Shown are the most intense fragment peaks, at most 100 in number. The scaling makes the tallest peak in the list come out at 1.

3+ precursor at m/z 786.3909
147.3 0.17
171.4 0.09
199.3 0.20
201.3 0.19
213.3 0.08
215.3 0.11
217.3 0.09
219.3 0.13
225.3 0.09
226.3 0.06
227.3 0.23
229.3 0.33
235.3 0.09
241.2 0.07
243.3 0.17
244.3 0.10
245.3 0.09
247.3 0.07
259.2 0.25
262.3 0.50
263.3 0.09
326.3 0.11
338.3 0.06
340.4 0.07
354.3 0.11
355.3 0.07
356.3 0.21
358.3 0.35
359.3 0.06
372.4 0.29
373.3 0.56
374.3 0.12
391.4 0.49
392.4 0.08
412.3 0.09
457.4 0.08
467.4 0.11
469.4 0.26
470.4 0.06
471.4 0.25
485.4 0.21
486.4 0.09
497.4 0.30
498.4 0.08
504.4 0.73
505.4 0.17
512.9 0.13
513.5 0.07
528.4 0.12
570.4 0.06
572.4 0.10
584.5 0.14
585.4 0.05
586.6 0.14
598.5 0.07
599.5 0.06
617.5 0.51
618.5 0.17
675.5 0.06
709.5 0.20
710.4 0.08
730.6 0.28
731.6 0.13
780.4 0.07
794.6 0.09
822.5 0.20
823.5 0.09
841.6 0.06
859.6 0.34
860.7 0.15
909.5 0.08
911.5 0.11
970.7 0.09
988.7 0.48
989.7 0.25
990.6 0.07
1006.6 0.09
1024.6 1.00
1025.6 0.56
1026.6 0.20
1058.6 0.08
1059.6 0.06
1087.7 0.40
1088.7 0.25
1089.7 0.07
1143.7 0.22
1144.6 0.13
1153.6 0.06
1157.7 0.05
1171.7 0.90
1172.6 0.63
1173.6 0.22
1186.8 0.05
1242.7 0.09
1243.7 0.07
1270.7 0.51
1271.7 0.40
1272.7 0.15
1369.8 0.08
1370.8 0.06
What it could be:
  IMDHPDISDFVVEEILIEDK (confidence 99%)
Modified residues: none
Chemical formula: C105H165N23O36S
Monoisotopic mass: 2356.1508 Da
Precursor error: +0.0 ppm
Explained intensity: 64%
Backbone bonds with an ion: 15 of 19
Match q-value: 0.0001
Protein's organism: Apis mellifera
Measured neutral mass: 2356.151 Da
Order taken from the database: I1-H4, P5-D6
Ion assignments: 147.3 is y(1), 217.3 is a(2), 227.3 is b(2)-H2O, 262.3 is y(2), 373.3 is y(3)-H2O, 391.4 is y(3), 392.4 is y(3) 13C, 469.4 is a(4), 497.4 is b(4), 498.4 is b(4) 13C, 504.4 is y(4), 505.4 is y(4) 13C, 512.9 is b(9)²⁺, 586.6 is b(10)²⁺, 617.5 is y(5), 618.5 is y(5) 13C, 709.5 is b(6), 710.4 is b(6) 13C, 730.6 is y(6), 731.6 is y(6) 13C, 794.6 is a(7), 822.5 is b(7), 823.5 is b(7) 13C, 841.6 is y(7)-H2O, 859.6 is y(7), 860.7 is y(7) 13C, 909.5 is b(8), 970.7 is y(8)-H2O, 988.7 is y(8), 989.7 is y(8) 13C, 1006.6 is b(9)-H2O, 1024.6 is b(9), 1025.6 is b(9) 13C, 1087.7 is y(9), 1088.7 is y(9) 13C, 1153.6 is b(10)-H2O, 1171.7 is b(10), 1172.6 is b(10) 13C, 1186.8 is y(10), 1270.7 is b(11), 1271.7 is b(11) 13C, 1369.8 is b(12), 1370.8 is b(12) 13C

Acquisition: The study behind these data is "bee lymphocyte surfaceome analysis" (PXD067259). Organism: Apis mellifera. Sample conditions: material: hemocytes; extract: cell-surface tryptic shaving peptides. The peptides result from digestion with trypsin. The instrument was Orbitrap Exploris 240, and the fragmentation method was HCD. Expect fragment mass errors of up to 0.5 m/z.